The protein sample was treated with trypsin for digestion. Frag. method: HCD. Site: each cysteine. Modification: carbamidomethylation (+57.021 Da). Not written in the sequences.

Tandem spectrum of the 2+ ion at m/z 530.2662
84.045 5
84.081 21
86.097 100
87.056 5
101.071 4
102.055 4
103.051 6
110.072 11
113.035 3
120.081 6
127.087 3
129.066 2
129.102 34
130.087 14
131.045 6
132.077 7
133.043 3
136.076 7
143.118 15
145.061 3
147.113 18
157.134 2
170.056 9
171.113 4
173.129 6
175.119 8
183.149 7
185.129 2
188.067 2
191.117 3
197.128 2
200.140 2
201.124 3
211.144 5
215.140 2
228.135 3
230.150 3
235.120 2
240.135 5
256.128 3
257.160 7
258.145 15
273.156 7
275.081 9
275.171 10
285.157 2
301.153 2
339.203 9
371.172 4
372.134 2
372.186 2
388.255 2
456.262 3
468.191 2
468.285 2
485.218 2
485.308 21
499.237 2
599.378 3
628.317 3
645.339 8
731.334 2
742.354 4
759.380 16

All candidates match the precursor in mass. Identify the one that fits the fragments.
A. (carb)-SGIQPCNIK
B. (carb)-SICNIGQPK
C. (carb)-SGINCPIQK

C: (carb)-SGINCPIQK.

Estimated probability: 99%
Explained peaks: immonium L/I 86.097, y1-H2O 129.102, immonium K-NH3 84.081, y4 485.308, y1 147.113, y6 759.380, internal GI-CO 143.118, y2-NH3 258.145, y1-NH3 130.087, y2 275.171, b2-H2O 170.056, internal PIQ 339.203, internal NC 275.081, y5 645.339, a3 273.156, y2-H2O 257.160, internal PI-CO 183.149, a1 103.051, b1 131.045, immonium Q-NH3 84.045, internal PI 211.144, immonium N 87.056, immonium Q 101.071, y6-NH3 742.354, internal CPI 371.172, internal GI 171.113, immonium C(cam) 133.043, y5-NH3 628.317, internal IN 228.135, b3 301.153, b2 188.067, internal GIN 285.157, internal INCP 485.218, internal IN-CO 200.140, internal CPIQ 499.237, y4-NH3 468.285, internal NCP 372.134, y3 388.255